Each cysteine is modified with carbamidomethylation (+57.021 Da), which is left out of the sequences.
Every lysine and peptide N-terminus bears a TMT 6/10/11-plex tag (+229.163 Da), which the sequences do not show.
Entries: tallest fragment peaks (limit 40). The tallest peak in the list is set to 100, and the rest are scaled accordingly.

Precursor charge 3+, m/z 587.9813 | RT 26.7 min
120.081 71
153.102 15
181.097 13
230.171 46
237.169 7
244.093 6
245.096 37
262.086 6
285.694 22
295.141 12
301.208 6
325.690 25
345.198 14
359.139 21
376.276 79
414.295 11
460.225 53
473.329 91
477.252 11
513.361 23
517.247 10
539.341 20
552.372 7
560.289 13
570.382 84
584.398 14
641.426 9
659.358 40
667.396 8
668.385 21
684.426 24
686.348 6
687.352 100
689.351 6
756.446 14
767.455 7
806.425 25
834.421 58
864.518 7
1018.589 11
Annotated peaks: y1 +K = 376.276, y2 +P = 473.329, y2²⁺ = 237.169, y3 +P = 570.382, y3²⁺ = 285.694, y4 +N = 684.426, b1 +D = 345.198, b2 +D = 460.225, b4 +QV = 687.352, b5 +F = 834.421, y3-H2O = 552.372, y4-NH3 = 667.396, y6-CH4SO = 864.518, a3 = 560.289, a4 = 659.358, a5 = 806.425, int DQ = 244.093, int PM[Oxidation] = 245.096, int M[Oxidation]N = 262.086, int PM[Oxidation]N = 359.139, imm(F) = 120.081, whole tag = 230.171
Top hit: DDQVFPM[Oxidation]NPPK [99%]
Modifications: oxidation on M7; Elemental formula: C73[13C]8H126N16[15N]2O23S; Calculated monoisotopic mass: 1760.9173 Da; Precursor error: +2.7 ppm; Matched intensity: 78%; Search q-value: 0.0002

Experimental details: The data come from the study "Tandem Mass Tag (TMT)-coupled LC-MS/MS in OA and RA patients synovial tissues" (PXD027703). Sample organism: Homo sapiens. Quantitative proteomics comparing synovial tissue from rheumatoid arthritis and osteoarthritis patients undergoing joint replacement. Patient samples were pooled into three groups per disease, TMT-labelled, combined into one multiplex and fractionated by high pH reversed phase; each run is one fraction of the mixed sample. Recorded for this sample: run type: fraction series; material: synovial tissue; mixed groups: rheumatoid arthritis pools and osteoarthritis pools; extract: high pH reversed-phase peptide fraction. Proteins were subjected to digestion with trypsin. Tandem mass spectra were obtained on Q Exactive by means of HCD fragmentation.